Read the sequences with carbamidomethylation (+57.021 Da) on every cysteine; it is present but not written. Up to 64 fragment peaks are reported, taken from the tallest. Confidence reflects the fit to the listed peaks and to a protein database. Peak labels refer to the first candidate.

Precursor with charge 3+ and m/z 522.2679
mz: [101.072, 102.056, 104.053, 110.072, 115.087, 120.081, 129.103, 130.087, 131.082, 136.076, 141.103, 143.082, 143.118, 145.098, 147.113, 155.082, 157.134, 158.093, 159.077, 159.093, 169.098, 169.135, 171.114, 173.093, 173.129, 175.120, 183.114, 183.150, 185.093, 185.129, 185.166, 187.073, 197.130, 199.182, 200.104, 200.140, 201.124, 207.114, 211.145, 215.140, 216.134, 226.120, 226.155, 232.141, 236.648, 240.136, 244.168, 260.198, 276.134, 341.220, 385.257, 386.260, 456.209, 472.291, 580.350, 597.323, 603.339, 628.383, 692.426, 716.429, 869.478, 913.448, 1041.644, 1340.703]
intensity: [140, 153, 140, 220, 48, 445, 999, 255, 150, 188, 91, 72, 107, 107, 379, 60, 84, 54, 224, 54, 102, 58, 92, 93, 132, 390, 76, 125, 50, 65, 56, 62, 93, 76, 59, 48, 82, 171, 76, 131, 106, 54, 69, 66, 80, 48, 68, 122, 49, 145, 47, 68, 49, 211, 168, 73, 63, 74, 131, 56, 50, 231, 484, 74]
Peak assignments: y1+ +K 147.113, y2+ +L 260.198, y5+ +DDI 603.339, y6+ +L 716.429, b2+ +TG 159.077, y1-H2O+ 129.103, y1-NH3+ 130.087, a2+ 131.082, imm(Q) 101.072, imm(E) 102.056, imm(M) 104.053
Shortlist:
- TGSMSKQELDDILK	good, 90%
Modified residues: none
Elemental formula: C65H113N17O25S
Precursor error: +0.3 ppm
Matched intensity: 31%
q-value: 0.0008
Protein: Chromodomain-helicase-DNA-binding protein 4 (CHD4, Q14839)
Observed mass: 1563.782 Da

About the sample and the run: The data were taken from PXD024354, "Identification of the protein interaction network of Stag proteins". Taxonomy: Homo sapiens. Protease for the digest: trypsin. Run on Q Exactive. Note that fragments of known charge are reported as if singly charged.